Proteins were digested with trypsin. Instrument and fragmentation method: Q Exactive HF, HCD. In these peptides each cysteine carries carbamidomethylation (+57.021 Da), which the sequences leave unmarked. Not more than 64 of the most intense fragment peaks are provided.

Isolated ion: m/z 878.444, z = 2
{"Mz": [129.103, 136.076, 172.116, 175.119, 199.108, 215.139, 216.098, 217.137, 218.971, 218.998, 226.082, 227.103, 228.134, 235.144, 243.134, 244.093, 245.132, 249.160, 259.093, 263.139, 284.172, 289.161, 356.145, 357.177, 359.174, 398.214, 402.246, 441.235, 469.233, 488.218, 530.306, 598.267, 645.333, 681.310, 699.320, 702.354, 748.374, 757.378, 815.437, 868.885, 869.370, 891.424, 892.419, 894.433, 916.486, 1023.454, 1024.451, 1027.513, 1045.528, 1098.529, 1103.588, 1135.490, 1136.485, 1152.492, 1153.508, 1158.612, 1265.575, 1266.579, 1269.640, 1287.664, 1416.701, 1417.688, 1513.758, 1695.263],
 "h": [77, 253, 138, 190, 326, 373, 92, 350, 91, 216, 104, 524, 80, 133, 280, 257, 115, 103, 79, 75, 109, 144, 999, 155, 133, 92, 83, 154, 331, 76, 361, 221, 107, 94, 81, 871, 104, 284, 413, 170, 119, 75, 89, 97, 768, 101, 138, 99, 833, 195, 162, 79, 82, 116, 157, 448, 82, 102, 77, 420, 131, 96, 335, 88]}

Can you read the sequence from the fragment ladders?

The neutral mass of the precursor (m/z 878.444, 2+) is 1754.873 Da.

y series read C-terminus first; origin at water plus a proton (19.018):
y1 175.119: +156.101 = R
y2 289.161: +114.042 = N
y3 402.246: +113.085 = L/I
y4 530.306: +128.060 = Q
y5 645.333: +115.027 = D
y6 702.354: +57.021 = G
y7 815.437: +113.083 = L/I
y8 916.486: +101.049 = T
y9 1045.528: +129.042 = E
y10 1158.612: +113.084 = L/I
y11 1287.664: +129.052 = E
y12 1416.701: +129.037 = E
y13 1513.758: +97.057 = P
MH+ - last y ion: 242.12 = possibly E + L/I, or K + N (order not shown)

The b ions, taken from the N-terminus, build up from a proton (1.007):
b2 243.134: +242.127 = possibly E + L/I, or K + N (order not shown)
b4 469.233: +226.099 = possibly E + P (order not shown)
b5 598.267: +129.034 = E

These singly charged ions give only part of the sequence: [242.127 Da]PEELETLGDQLNR. Leu and Ile weigh the same, so both are written L.

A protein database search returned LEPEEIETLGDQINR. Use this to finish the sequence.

242.127: LE, 242.127 by calculation
The peptide's calculated mass is 1754.869 Da.

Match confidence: confident
Peak assignments: 175.119 [y1], 199.108 [internal EP-CO], 215.139 [a2], 216.098 [internal DQ-CO], 227.103 [internal EP], 228.134 [internal IN], 243.134 [b2], 244.093 [internal DQ], 259.093 [internal EE], 289.161 [y2], 356.145 [internal EPE], 357.177 [internal DQI], 402.246 [y3], 441.235 [a4], 469.233 [b4], 530.306 [y4], 598.267 [b5], 645.333 [y5], 699.320 [internal PEEIET], 702.354 [y6], 748.374 [y13-H2O²⁺], 757.378 [y13²⁺], 815.437 [y7], 916.486 [y8], 1027.513 [y9-H2O], 1045.528 [y9], 1158.612 [y10], 1269.640 [y11-H2O], 1287.664 [y11], 1416.701 [y12], 1513.758 [y13]